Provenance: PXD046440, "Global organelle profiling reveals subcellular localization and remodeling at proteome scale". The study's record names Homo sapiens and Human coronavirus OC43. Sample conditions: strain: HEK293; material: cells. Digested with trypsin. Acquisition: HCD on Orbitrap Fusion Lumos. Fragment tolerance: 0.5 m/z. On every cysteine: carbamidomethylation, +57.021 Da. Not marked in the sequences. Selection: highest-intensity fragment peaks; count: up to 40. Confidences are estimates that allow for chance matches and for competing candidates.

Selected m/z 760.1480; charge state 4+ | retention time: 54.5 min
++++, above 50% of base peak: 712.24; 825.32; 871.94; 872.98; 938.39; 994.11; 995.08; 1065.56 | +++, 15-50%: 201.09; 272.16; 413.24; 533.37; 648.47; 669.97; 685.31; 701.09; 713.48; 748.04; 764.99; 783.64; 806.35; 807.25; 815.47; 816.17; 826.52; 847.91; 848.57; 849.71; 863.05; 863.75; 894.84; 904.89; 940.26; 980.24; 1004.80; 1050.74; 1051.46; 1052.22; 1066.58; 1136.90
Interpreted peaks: 413.24 y7^2, 648.47 y11^2, 669.97 y17^3, 685.31 b12^2, 712.24 y6, 764.99 b13^2, 815.47 b14^2, 825.32 y7, 826.52 y7+i, 863.05 b15-H2O^2, 871.94 b15^2, 938.39 y8, 994.11 b17^2, 1004.80 y17^2, 1050.74 b18^2, 1051.46 y9, 1136.90 y19^2
Best hit: NELHSALQHPQLCTLPFLILANHQDK
Confidence: 90%
Other candidates: none
Mods: only the fixed ones
Chemical formula: C135H213N39O39S
Mass error: +0.8 ppm
Share of listed intensity explained: 47%
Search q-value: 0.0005
From protein: ADP-ribosylation factor-like protein 15 (ARL15, Q9NXU5)
Residues: 121-146